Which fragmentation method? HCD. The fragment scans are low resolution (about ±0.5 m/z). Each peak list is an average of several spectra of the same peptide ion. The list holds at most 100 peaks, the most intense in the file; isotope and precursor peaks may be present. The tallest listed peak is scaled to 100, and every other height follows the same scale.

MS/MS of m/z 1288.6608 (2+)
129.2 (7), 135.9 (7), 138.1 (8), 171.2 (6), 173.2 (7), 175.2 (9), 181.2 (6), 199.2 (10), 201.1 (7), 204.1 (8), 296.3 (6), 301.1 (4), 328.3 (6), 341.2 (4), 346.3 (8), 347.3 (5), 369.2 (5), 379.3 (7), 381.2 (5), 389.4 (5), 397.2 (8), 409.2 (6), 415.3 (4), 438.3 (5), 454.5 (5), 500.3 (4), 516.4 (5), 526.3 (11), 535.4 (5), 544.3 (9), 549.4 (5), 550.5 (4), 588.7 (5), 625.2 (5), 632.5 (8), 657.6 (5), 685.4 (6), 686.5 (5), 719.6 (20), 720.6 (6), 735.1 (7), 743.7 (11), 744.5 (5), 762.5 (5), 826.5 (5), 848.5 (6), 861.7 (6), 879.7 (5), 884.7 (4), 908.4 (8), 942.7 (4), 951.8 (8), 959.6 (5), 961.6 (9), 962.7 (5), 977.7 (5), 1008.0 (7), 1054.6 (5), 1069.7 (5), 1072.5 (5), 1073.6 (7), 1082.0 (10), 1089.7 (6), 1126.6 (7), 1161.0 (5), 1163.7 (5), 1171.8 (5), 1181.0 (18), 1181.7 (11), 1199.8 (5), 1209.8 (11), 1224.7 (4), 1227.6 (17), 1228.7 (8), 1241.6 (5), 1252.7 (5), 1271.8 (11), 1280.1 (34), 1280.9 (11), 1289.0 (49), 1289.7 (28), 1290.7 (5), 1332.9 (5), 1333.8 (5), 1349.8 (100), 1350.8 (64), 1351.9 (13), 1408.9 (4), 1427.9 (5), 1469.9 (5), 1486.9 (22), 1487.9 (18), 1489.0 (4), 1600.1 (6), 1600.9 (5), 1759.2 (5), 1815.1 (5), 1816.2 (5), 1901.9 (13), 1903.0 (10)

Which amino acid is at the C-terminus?
Arginine (R).

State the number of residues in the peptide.
A total of 23 residues.

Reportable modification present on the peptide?
No.

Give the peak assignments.
175.2	y1
549.4	y4
719.6	y6
961.6	y8
1089.7	y9
1252.7	y10
1349.8	y11
1486.9	y12
1600.1	y13
879.7	y15^2
1815.1	y16
1901.9	y17
951.8	y17^2
1082.0	y19^2
1181.0	y21^2
415.3	b4
762.5	b7
977.7	b10
1227.6	b12
1332.9	y11-NH3
199.2	b2-H2O
296.3	b3-H2O
397.2	b4-H2O
544.3	b5-H2O
657.6	b6-H2O
959.6	b10-H2O
1209.8	b12-H2O
1280.1	p-H2O^2
720.6	y6 iso1
962.7	y8 iso1
1228.7	b12 iso1
1333.8	y11-NH3 iso1
1350.8	y11 iso1
1816.2	y16 iso1
1903.0	y17 iso1

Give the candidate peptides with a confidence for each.
ESPTFLSGGTLHPYQLEGLNFLR 0.99

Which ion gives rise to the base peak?
m/z 1349.8 is identified as y11, representing the last 11 residues (PYQLEGLNFLR), charge 1+.